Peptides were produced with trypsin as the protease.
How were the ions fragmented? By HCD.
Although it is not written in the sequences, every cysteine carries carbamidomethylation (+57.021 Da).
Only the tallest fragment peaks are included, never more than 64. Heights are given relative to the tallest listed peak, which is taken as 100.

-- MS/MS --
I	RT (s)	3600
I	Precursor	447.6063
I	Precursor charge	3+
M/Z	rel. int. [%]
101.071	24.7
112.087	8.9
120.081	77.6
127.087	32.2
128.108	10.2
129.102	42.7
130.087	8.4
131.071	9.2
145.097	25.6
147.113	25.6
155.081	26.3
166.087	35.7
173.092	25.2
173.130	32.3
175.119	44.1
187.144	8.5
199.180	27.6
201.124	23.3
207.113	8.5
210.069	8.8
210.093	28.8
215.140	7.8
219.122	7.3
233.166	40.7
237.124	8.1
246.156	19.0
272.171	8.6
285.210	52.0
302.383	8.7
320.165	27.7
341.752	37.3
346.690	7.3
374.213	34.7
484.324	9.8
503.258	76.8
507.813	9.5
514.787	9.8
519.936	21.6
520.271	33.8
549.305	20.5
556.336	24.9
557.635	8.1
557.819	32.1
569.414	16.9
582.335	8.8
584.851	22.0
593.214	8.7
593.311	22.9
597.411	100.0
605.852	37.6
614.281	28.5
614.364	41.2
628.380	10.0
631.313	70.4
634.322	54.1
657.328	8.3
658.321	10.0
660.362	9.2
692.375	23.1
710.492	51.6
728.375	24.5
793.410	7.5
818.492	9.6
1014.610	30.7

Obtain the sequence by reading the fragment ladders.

The 3+ precursor at m/z 447.6063 corresponds to a neutral mass of 1339.797 Da.

y series, C-terminal end first, starting from the mass of water plus a proton (19.018):
y1 175.119: +156.101 = R
y2 246.156: +71.037 = A
y3 374.213: +128.057 = Q
y4 503.258: +129.045 = E
y5 631.313: +128.055 = Q
Going from the last y ion to the whole peptide (MH+): 709.49 = a stretch of undetermined residues

b series from the N-terminal end, starting value H+ (1.007):
b? 484.324: +483.317 = a stretch of undetermined residues
b? 597.411: +113.087 = L/I
b? 710.492: +113.081 = L/I

Partial sequence: {483.317}LLQEQAR. I and L are not distinguished.

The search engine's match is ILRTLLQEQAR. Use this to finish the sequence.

Gap 483.317 -> ILRT (483.317)
Peptide mass: 1339.794 Da (calculated).

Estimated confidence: 0.99
Peak assignments: 101.071 [imm Q], 112.087 [imm R-NH3], 175.119 [y_1], 199.180 [a_2], 246.156 [y_2], 374.213 [y_3], 484.324 [b_4], 503.258 [y_4], 549.305 [y_9-NH3²⁺], 557.819 [y_9²⁺], 569.414 [a_5], 597.411 [b_5], 605.852 [y_10-NH3²⁺], 614.281 [y_5-NH3], 614.364 [y_10²⁺], 631.313 [y_5], 710.492 [b_6]